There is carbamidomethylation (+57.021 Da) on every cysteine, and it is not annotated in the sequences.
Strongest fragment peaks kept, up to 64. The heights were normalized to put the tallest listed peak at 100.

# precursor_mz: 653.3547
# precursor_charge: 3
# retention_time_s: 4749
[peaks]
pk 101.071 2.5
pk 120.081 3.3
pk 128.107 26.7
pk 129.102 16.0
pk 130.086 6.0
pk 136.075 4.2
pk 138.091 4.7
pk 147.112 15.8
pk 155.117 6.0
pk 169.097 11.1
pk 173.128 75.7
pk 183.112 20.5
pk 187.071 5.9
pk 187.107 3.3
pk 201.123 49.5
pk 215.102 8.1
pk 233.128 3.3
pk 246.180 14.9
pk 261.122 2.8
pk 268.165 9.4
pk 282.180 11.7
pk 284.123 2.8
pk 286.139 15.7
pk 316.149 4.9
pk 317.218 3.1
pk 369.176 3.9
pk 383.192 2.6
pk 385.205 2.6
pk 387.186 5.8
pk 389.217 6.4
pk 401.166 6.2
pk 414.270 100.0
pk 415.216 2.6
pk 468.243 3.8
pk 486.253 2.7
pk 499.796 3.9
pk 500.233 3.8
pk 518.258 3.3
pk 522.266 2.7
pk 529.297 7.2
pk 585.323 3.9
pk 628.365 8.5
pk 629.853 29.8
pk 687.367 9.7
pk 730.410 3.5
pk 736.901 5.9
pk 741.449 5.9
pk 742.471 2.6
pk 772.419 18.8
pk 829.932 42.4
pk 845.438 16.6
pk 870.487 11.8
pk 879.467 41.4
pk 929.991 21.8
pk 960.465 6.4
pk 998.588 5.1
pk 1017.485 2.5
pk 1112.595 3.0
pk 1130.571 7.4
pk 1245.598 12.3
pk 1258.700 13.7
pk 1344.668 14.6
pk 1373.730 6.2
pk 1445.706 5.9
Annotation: y1 +K 147.112, y2 +V 246.180, y3 +A 317.218, y4 +P 414.270, y5 +D 529.297, y6 +V 628.365, y7 +I 741.449, y8 +E 870.487, y9 +K 998.588, y9^2 499.796, y11 +PY 1258.700, y11^2 629.853, y12 +D 1373.730, y12^2 687.367, y13^2 +V 736.901, y14^2 +A 772.419, y15^2 +D 829.932, y16^2 +V 879.467, y17^2 +T 929.991, b2 +VT 201.123, b4 +VD 415.216, b5 +A 486.253, b6 +V 585.323, b9 +DPY 960.465, y1-H2O 129.102, y1-NH3 130.086, b2-H2O 183.112, b3-H2O 282.180, b5-H2O 468.243, a2 173.128, int(PA) 169.097, int(DA) 187.071, int(VD-CO) 187.107, int(VD) 215.102, int(PY-CO) 233.128, int(PY) 261.122, int(PAV) 268.165, int(DPA) 284.123, int(VDA) 286.139, int(TVD) 316.149, int(AVDP) 383.192, int(VDAV) 385.205, int(TVDA) 387.186, int(PYK) 389.217, int(DAVD) 401.166, int(PYKE) 518.258, int(PYKEIV) 730.410, immonium Y 136.075
ID: VTVDAVDPYKEIVDPAVK [99%]
Modifications: none; Formula: C89H144N20O29; Theoretical neutral mass: 1957.0408 Da; Mass error: +0.7 ppm; Explained intensity: 85%; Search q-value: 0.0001; Precursor neutral mass: 1957.042 Da; Residues the ladder does not order: P8-Y9

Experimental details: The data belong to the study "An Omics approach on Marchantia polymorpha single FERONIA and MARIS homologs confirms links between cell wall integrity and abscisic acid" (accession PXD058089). The sample was taken from Marchantia polymorpha. Digestion: trypsin. Spectra from Q Exactive Plus, fragmentation method HCD.